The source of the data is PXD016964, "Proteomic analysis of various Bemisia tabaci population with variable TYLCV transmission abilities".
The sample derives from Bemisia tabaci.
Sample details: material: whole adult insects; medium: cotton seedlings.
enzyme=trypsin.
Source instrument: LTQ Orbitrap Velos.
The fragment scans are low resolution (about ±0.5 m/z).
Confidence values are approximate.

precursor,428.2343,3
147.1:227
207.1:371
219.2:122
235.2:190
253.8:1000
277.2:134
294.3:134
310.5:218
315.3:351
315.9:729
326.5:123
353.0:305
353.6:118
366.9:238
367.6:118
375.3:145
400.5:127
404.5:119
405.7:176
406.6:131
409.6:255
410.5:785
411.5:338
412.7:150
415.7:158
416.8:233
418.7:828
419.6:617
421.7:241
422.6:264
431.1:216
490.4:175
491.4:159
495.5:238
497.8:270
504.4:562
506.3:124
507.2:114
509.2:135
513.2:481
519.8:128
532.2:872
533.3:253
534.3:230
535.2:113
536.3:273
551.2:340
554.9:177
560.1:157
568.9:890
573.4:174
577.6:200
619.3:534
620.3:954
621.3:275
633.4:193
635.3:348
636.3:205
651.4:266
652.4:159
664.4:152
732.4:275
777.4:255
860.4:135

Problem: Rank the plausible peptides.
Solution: HRPDLIQFEK
Posterior probability: 0.99
Other candidates: n/a

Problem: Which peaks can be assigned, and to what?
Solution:
147.1: y1 +K
551.2: y4 +QFE
664.4: y5 +I
777.4: y6 +L
573.4: y9^2 +RPD
506.3: b4
253.8: b4^2
619.3: b5 +L
310.5: b5^2
207.1: b5^3
732.4: b6 +I
366.9: b6^2
860.4: b7 +Q
431.1: b7^2
504.4: b8^2 +F
568.9: b9^2 +E
495.5: y8^2 or b8-18^2

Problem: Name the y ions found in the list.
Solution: y1, y4, y5, y6 and y9.

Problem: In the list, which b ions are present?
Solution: b4, b5, b6, b7, b8 and b9.

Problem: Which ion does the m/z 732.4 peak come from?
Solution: The peak at m/z 732.4 is the ion b6, which here means the first 6 residues (HRPDLI), charge 1+.